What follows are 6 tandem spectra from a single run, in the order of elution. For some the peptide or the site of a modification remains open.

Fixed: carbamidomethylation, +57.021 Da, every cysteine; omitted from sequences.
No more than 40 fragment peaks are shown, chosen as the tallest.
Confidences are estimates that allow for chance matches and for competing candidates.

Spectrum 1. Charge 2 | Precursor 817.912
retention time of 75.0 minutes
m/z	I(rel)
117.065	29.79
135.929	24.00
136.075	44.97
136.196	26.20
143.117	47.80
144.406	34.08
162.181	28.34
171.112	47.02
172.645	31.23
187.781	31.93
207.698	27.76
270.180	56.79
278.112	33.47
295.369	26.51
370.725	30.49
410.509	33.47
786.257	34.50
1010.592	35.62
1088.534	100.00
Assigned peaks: y10 at 1088.534 | b2 +AV at 171.112 | b3 +V at 270.180 | a2 at 143.117 | internal YN at 278.112 | imm. Y at 136.075
Top hit: AVVYNPATQADWTAK, 60% / something unlisted, 40%

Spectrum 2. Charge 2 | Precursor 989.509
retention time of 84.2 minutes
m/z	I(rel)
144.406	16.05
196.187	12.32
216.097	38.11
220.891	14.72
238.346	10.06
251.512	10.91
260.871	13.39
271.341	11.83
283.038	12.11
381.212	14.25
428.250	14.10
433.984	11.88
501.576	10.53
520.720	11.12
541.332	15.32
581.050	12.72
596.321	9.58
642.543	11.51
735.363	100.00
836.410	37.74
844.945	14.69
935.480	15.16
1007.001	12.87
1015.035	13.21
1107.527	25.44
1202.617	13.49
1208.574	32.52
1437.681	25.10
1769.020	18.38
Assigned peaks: y3 +FSK at 381.212 | y6 +PEQ at 735.363 | y7 +T at 836.410 | y8 +V at 935.480 | y10 +GD at 1107.527 | y11 +T at 1208.574 | y13 +TQ at 1437.681 | b4 at 428.250 | b5 +L at 541.332 | internal SQ at 216.097
Top hit: VLSQLTQTGDVTPEQFSK, 90%
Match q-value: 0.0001

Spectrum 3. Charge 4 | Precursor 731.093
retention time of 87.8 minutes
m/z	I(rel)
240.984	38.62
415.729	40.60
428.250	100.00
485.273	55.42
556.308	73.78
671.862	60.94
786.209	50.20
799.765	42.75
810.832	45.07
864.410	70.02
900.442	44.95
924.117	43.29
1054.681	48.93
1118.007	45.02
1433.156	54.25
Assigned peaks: y4 at 428.250 | y5 +G at 485.273 | y6 +A at 556.308 | y9 +SEQ at 900.442 | b15^2+ at 864.410
Top hit: VFDYNGPREQHGIVDYMSEQAGPPSK, 60% / something unlisted, 40%

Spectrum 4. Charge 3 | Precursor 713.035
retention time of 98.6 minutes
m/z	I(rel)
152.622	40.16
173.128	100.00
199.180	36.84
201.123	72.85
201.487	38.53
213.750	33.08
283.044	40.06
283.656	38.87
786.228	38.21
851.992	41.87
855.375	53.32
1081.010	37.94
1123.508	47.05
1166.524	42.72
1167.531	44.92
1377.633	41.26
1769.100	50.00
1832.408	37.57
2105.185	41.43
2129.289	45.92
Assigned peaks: y7 at 855.375 | y10 +PDV at 1166.524 | b2 +TV at 201.123 | a2 at 173.128 | y10 13C at 1167.531
Top hit: TVILSDTKLPDVTEEDFSK, 60% / something unlisted, 40%

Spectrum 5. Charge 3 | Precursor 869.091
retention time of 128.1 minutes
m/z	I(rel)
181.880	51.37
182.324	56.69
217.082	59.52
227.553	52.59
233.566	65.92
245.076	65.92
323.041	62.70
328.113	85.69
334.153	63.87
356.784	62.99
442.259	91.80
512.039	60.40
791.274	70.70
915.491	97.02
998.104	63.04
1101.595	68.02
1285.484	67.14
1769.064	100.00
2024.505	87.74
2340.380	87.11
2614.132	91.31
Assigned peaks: y8 at 915.491 | y10 +VS at 1101.595 | b2 +DE at 245.076 | b3-H2O at 328.113 | a2 at 217.082
Top hit: DETASYVAWGHSTVVSPWGEVISK, 60% / something unlisted, 40%

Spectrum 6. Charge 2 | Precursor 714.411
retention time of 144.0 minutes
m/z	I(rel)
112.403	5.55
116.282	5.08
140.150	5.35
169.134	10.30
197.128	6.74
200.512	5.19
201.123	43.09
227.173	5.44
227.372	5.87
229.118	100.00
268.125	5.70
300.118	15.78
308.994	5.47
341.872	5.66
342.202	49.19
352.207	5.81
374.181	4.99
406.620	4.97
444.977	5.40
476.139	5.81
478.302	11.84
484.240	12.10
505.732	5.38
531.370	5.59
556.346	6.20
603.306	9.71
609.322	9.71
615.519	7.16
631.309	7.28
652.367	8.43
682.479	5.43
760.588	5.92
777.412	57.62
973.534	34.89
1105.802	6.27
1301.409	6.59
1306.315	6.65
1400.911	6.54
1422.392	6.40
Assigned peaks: y4 at 478.302 | y7 +PSD at 777.412 | y9 +PV at 973.534 | b2 +DL at 229.118 | b3 +L at 342.202 | a2 at 201.123 | internal PV-CO at 169.134 | internal PV at 197.128 | internal LL at 227.173 | internal PSD at 300.118 | internal PSDLA at 484.240 | internal PVPSDL at 609.322 | internal PSDLAF at 631.309
Top hit: DLLLPVPSDLAFK, 90%
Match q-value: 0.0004

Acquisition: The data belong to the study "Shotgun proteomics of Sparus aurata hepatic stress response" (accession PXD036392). The sample comes from Sparus aurata. The sample: material: liver; trial: overcrowding; time: 54 days. The digestion used trypsin. Acquisition instrument: Q Exactive.